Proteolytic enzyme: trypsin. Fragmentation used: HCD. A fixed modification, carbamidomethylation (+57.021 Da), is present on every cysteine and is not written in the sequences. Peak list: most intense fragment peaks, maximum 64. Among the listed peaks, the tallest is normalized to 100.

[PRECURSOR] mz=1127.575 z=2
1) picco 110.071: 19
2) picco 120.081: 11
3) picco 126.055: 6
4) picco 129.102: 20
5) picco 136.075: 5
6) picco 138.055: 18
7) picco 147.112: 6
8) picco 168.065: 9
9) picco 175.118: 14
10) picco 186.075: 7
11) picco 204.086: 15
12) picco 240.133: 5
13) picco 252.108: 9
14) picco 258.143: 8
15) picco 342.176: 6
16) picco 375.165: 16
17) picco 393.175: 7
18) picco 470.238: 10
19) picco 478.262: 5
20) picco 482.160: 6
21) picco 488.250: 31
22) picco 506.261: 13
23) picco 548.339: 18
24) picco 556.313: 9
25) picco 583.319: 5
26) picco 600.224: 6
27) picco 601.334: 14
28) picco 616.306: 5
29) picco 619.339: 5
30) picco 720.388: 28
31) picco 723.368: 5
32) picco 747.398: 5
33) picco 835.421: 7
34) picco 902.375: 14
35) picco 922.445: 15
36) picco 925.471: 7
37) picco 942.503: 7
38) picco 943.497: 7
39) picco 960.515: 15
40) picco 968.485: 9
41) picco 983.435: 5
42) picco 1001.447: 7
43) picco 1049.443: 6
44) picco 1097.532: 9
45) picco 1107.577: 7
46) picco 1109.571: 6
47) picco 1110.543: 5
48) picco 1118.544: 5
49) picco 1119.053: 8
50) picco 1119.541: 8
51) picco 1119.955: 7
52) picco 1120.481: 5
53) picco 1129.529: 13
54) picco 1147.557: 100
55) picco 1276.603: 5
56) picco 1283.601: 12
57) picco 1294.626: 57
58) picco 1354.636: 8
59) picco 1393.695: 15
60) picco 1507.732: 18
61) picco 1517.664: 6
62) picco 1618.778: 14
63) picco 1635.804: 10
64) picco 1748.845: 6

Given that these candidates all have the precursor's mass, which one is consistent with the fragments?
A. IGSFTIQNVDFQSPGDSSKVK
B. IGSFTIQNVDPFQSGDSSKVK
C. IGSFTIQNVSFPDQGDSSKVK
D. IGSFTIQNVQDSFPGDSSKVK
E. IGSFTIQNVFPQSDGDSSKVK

Answer: E (IGSFTIQNVFPQSDGDSSKVK). Matched b and y ions stand at 13 for A, 13 for B, 13 for C, 13 for D and 17 for E.

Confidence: very strong, 99%
Peak assignments: 120.081 Imm-F, 129.102 y1-H2O, 147.112 y1, 240.133 b3-H2O, 258.143 b3, 342.176 int(QNV), 393.175 int(GSFT), 478.262 a5, 488.250 b5-H2O, 506.261 b5, 548.339 y5, 600.224 int(PQSDGD), 601.334 b6-H2O, 619.339 b6, 720.388 y7, 747.398 b7, 835.421 y8, 922.445 y9, 925.471 y17++, 942.503 b9-H2O, 943.497 b9-NH3, 960.515 b9, 1107.577 b10, 1119.053 precursor-NH3++, 1129.529 y11-H2O, 1147.557 y11, 1276.603 y12-H2O, 1294.626 y12, 1393.695 y13, 1507.732 y14, 1618.778 y15-NH3, 1635.804 y15